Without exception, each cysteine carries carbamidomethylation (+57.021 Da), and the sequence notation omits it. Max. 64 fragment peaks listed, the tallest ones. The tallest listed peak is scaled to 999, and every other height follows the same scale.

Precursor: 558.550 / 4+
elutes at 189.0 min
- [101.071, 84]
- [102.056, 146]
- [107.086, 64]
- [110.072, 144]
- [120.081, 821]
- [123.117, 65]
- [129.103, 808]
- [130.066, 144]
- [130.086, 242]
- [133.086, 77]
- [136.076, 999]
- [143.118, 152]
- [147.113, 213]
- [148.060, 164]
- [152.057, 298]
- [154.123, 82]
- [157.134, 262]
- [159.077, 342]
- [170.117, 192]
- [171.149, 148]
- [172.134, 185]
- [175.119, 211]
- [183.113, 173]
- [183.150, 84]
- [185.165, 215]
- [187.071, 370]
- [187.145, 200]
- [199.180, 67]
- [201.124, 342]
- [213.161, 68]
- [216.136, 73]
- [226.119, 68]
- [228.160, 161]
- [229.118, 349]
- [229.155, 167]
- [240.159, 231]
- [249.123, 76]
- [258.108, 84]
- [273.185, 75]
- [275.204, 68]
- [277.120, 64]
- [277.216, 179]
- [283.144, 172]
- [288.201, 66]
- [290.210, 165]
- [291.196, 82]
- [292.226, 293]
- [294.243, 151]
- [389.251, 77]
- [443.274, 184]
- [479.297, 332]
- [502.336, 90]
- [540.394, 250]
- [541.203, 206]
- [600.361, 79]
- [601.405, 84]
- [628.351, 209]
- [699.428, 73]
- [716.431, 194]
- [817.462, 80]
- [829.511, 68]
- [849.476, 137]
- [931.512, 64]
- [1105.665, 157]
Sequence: IDAAYFETSKYLLDVLNKK, 90%
Formula: C104H163N23O31 | Theoretical neutral mass: 2230.1885 Da | Share of listed intensity explained: 40% | Bonds covered: 10 of 18 | Protein match: Gamma-tubulin complex component 3 (TUBGCP3, Q96CW5) | Position in protein: 534-552 | Protein's organism: Homo sapiens
Fragment ions: y1 (147.113), y2 (275.204), y3 (389.251), y4 (502.336), y5 (601.405), y6 (716.431), y7 (829.511), y9 (1105.665), y14++ (849.476), b2 (229.118), y1-H2O (129.103), y1-NH3 (130.086), a2 (201.124), int. DAA (258.108), immonium E (102.056), immonium F (120.081), immonium Y (136.076)

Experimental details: Species of origin: Homo sapiens. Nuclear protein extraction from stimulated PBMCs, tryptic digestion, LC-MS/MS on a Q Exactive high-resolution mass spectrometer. Experimental condition: material: peripheral blood mononuclear cells; treatment: inflammatory stimulation; extract: nuclear proteins; method: Q Exactive LC-MS/MS. The protease here was trypsin. The technique used to fragment the peptides was HCD.